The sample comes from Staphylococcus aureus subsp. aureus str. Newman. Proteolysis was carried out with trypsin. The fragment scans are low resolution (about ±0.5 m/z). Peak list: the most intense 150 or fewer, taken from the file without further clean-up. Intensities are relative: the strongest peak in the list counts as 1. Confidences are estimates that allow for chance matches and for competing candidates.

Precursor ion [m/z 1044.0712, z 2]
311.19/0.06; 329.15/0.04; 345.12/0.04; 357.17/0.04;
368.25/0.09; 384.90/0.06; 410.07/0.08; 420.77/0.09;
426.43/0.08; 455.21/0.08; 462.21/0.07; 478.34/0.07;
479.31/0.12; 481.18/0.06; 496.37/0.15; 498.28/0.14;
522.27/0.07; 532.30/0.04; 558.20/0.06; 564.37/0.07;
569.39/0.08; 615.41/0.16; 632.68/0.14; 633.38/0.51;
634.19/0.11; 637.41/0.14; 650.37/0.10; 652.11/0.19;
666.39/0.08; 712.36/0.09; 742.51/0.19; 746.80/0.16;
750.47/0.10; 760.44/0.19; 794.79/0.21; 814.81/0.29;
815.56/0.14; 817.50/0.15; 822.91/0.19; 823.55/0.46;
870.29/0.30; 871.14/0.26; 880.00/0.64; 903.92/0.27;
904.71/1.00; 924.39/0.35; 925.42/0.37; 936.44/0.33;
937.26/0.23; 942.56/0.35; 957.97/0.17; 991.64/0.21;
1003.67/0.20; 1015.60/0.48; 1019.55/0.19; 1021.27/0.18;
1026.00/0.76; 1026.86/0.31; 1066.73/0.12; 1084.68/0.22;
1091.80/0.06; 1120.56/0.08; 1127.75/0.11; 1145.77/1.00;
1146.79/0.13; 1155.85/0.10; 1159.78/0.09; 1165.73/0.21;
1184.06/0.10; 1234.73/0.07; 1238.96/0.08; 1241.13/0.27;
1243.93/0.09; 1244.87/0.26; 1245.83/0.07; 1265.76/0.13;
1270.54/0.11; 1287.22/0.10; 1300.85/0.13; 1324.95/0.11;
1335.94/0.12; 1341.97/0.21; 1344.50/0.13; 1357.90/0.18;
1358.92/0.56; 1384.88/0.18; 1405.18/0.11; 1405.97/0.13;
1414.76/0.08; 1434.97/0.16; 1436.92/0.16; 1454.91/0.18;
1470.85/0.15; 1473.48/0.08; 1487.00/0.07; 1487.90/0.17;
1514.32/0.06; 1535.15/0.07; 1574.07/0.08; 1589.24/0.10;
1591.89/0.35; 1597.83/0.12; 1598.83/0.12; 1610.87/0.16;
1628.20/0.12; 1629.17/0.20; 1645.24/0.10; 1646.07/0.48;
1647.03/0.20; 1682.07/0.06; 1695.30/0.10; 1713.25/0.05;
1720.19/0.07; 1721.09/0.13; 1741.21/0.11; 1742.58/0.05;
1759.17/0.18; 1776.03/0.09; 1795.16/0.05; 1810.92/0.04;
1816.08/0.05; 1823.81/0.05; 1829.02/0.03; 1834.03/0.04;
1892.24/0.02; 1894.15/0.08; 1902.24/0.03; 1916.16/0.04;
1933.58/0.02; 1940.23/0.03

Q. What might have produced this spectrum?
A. TNIIGTENVLQSAIHQNVK(+8) - 0.99

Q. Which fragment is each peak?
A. 1145.77 -> y10, 904.71 -> y8, 880.00 -> y16²⁺, 1358.92 -> y12, 633.38 -> y5, 1646.07 -> y15, 823.55 -> y15²⁺, 1591.89 -> b15, 942.56 -> b9, 936.44 -> y17²⁺, 1244.87 -> y11, 1165.73 -> b11-H2O, 1341.97 -> b13, 1647.03 -> y15+i, 1759.17 -> y16, 1454.91 -> b14, 1487.90 -> y13, 1436.92 -> b14-H2O, 746.80 -> y6, 615.41 -> y5-H2O, 496.37 -> y4, 1470.85 -> y13-NH3, 817.50 -> y7, 815.56 -> a8, 1146.79 -> y10+i, 479.31 -> y4-NH3, 1127.75 -> y10-H2O, 634.19 -> y5+i, 712.36 -> b7-NH3, 368.25 -> y3, 1574.07 -> b15-H2O, 478.34 -> y4-H2O, 1245.83 -> y11+i, 1720.19 -> b16, 311.19 -> b3-H2O, 1816.08 -> b17-H2O, 1916.16 -> b18-NH3, 329.15 -> b3, 1834.03 -> b17

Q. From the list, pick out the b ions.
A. b3, b9, b13, b14, b15, b16 and b17.

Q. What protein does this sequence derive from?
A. UDP-glucose 4-epimerase (capE, A0A0H3K6B9), residues 99 to 117.